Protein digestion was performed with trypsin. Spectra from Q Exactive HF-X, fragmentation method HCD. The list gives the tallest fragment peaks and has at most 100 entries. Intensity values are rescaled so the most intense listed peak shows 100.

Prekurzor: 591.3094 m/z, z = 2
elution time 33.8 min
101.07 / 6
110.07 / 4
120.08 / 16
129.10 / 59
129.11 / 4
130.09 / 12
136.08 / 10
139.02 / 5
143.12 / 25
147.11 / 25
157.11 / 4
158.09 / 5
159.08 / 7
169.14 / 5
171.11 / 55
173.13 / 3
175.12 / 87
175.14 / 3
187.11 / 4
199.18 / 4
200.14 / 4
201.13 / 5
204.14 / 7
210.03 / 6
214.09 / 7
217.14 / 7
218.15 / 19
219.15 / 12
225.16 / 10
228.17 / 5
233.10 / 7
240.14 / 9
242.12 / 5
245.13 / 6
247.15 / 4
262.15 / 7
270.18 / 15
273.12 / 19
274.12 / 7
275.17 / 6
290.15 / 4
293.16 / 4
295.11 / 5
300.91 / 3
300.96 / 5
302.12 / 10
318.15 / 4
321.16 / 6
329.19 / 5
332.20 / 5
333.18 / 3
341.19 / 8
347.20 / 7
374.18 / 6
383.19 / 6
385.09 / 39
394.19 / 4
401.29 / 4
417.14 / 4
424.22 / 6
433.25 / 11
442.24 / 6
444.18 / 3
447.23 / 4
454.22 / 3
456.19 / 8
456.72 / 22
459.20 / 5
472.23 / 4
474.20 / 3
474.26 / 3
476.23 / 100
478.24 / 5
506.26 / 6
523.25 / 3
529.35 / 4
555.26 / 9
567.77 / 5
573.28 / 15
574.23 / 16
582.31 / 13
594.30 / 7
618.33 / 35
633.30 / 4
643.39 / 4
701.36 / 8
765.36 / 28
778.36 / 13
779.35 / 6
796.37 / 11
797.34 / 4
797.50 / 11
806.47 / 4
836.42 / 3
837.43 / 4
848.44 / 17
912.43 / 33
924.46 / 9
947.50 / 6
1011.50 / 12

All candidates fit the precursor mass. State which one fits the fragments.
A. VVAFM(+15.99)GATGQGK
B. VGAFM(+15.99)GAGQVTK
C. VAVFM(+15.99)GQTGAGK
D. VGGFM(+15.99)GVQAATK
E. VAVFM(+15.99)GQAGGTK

C fits best. Totals of matched b and y ions: 9 for A, 1 for B, 13 for C, 1 for D and 10 for E.

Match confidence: very high, 99%
Peak annotations:
  129.10 y1-H2O
  171.11 b2
  618.33 y7
  912.43 y9
  765.36 y8
  143.12 a2
  147.11 y1
  456.72 y9++
  848.44 y9-CH4SO
  120.08 immonium F
  270.18 b3
  582.31 precursor-H2O++
  1011.50 y10
  130.09 y1-NH3
  433.25 y5
  701.36 y8-CH4SO
  204.14 y2
  506.26 y10++
  101.07 immonium Q
  383.19 y8++
  374.18 y8-H2O++
  275.17 y3
  332.20 y4
  187.11 y2-NH3
  394.19 VFM(+15.99) internal